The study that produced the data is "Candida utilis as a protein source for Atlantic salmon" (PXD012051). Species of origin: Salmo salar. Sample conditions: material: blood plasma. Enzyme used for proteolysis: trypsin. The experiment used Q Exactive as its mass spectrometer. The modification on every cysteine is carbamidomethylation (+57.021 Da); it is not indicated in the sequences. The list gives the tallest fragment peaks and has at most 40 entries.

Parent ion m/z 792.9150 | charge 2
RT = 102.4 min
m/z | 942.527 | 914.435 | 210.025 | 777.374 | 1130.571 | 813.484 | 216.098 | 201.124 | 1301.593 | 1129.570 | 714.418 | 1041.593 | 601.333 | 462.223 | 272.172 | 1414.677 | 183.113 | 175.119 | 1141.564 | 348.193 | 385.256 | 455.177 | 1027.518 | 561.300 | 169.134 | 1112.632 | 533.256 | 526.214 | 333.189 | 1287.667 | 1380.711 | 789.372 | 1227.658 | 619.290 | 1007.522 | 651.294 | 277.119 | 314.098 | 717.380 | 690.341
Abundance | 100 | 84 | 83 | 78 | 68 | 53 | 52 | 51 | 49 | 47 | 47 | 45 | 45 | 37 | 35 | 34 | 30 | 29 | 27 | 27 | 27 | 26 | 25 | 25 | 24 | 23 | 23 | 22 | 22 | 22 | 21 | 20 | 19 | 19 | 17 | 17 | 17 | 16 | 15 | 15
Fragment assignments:
| m/z | ion |
|---|---|
| 175.119 | y1 |
| 272.172 | y2 |
| 385.256 | y3 |
| 601.333 | y5 |
| 714.418 | y6 |
| 813.484 | y7 |
| 942.527 | y8 |
| 1041.593 | y9 |
| 1112.632 | y10 |
| 1227.658 | y11 |
| 455.177 | b4-H2O |
| 526.214 | b5-H2O |
| 201.124 | a2 |
Assignment: EVEN(+0.98)AVEVISEIPR
Probability correct: 85%
Mods: deamidation on N4
Molecular formula: C68H113N17O26
Calculated mass: 1583.8043 Da
Intensity explained: 36%
Bonds covered: 10 of 13
From protein: Uncharacterized protein LOC106573538 (LOC106573538, A0A1S3MLN9)
Location: 207-220
Protein's organism: Salmo salar
Neutral mass: 1583.815 Da